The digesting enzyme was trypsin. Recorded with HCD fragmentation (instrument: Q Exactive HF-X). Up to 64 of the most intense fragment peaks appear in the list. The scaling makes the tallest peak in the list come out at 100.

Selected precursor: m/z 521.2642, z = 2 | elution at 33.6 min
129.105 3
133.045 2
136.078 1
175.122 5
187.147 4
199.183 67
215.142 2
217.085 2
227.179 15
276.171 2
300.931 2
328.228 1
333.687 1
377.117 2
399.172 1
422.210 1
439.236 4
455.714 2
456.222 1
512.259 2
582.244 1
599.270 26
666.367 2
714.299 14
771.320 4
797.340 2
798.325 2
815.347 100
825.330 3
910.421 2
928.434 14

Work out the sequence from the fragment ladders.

Neutral precursor mass: 1040.514 Da, from m/z 521.2642 at charge 2+.

y series | from C-terminus | start H2O + H+ (19.018):
y1 175.122: +156.104 = R
y2 276.171: +101.049 = T
y3 439.236: +163.065 = Y
y4 599.270: +160.034 = C(+57.02)
y5 714.299: +115.029 = D
y6 815.347: +101.048 = T
y7 928.434: +113.087 = L/I
Last y ion to MH+: 113.09 = L/I

b series from the N-terminal end, starting value H+ (1.007):
b2 227.179: +226.172 = a gap consistent with L/I + L/I
b3 328.228: +101.049 = T

The matched sequence, IITDC(cam)YTR, has a theoretical mass of 1040.496 Da. These steps cannot tell L from I.

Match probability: 0.99
Fragment annotation:
m/z 815.347: y(6)+
m/z 199.183: a(2)+
m/z 599.270: y(4)+
m/z 227.179: b(2)+
m/z 714.299: y(5)+
m/z 928.434: y(7)+
m/z 175.122: y(1)+
m/z 187.147: internal IT-CO
m/z 439.236: y(3)+
m/z 377.117: internal TDC(cam)
m/z 276.171: y(2)+
m/z 910.421: y(7)-H2O+
m/z 455.714: y(7)-H2O++
m/z 215.142: internal IT
m/z 798.325: y(6)-NH3+
m/z 797.340: y(6)-H2O+
m/z 133.045: Imm-C(cam)
m/z 512.259: parent-H2O++
m/z 217.085: internal TD
m/z 582.244: y(4)-NH3+
m/z 328.228: b(3)+
m/z 422.210: y(3)-NH3+
m/z 136.078: Imm-Y
m/z 399.172: y(6)-H2O++